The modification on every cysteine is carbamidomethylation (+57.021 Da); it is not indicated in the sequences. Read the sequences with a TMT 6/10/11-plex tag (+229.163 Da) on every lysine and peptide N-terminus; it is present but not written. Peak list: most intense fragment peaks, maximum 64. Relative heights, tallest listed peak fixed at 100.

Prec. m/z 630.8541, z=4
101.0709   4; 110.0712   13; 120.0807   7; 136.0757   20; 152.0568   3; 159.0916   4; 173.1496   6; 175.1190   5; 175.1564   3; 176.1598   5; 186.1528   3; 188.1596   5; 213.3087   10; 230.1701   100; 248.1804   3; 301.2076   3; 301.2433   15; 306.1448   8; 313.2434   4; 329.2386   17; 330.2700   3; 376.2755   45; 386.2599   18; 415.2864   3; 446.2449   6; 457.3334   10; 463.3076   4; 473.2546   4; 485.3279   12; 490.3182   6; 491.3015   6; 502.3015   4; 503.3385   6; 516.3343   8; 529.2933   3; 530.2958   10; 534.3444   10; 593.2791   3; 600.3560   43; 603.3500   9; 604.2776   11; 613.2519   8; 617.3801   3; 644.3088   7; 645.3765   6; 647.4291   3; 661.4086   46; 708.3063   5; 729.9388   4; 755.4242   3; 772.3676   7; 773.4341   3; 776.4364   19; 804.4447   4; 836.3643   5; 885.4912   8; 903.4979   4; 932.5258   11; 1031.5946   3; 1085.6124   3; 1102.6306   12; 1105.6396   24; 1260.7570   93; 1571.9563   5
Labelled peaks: 376.2755 [y1+ +K]; 463.3076 [y2+ +S]; 534.3444 [y3+ +A]; 647.4291 [y4+ +L]; 729.9388 [y9++]; 1571.9563 [y10+ +I]; 446.2449 [b2+ +TD]; 593.2791 [b3+ +M(ox)]; 708.3063 [b4+ +D]; 836.3643 [b5+ +Q]; 804.4447 [b10++]; 516.3343 [y3-H2O+]; 644.3088 [b4-CH4SO+]; 772.3676 [b5-CH4SO+]; 101.0709 [imm. Q]; 110.0712 [imm. H]; 230.1701 [whole tag]
Matches: {"TDM(ox)DQIITSKEHLASK": "99%"}
Mods: oxidation on M3; Elemental formula: C100[13C]12H189N24[15N]3O35S; Precursor mass error: -0.0 ppm; Share of listed intensity explained: 31%; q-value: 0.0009

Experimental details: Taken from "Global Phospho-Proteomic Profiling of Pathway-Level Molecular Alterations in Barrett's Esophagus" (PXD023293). The sample originates from Homo sapiens. Experimental condition: material: esophageal biopsy; multiplexed: Barrett's esophagus, paired adjacent normal and non-Barrett's control biopsies. The digest was prepared with trypsin. Instrument of acquisition: Q Exactive HF-X. Fragments with a clear isotope pattern were recalculated as singly charged ions.